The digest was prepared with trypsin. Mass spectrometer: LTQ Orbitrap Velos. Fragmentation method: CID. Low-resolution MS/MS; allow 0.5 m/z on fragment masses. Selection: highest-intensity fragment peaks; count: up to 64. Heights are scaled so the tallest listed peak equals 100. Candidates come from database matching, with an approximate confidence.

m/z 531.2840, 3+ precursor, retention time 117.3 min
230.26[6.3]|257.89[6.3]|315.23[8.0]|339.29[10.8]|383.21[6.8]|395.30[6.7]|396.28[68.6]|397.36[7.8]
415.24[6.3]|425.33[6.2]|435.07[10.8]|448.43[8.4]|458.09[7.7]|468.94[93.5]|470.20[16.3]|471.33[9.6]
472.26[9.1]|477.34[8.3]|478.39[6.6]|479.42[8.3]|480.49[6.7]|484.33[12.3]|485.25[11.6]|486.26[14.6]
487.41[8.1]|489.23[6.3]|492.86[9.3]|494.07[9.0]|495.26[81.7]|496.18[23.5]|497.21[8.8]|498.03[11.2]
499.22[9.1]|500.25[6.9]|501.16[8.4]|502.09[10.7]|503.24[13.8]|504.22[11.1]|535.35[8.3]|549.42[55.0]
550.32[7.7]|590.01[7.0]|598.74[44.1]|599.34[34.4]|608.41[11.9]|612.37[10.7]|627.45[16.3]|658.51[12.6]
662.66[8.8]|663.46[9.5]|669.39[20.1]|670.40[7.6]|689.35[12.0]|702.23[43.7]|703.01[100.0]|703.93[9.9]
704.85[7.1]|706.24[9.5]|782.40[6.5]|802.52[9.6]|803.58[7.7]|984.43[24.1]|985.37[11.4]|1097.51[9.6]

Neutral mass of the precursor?
1590.830 Da, calculated as (m/z − 1.00728) × 3.

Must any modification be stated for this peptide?
Yes. Mods: a heavy SILAC label on R14.

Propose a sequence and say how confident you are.
HWPTFISDIVGASR[Label:13C(6)] (confident)

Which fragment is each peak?
339.29 y3 | 396.28 y4 | 397.36 y4 iso1 | 477.34 y5-H2O | 492.86 b8++ | 495.26 y5 | 496.18 y5 iso1 | 549.42 b9++ | 590.01 b10-H2O++ | 598.74 b10++ | 608.41 y6 | 627.45 b11++ | 669.39 b5 | 670.40 b5 iso1 | 706.24 b13++ | 782.40 b6 | 984.43 b8 | 985.37 b8 iso1 | 1097.51 b9

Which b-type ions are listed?
b5, b6, b8, b9, b10, b11 and b13.

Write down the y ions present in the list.
y3, y4, y5 and y6.

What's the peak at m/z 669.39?
The ion b5 gives the peak at m/z 669.39; it corresponds to the first 5 residues (HWPTF), charge 1+.

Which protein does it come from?
Exportin-1 (XPO1, O14980), residues 145 to 158.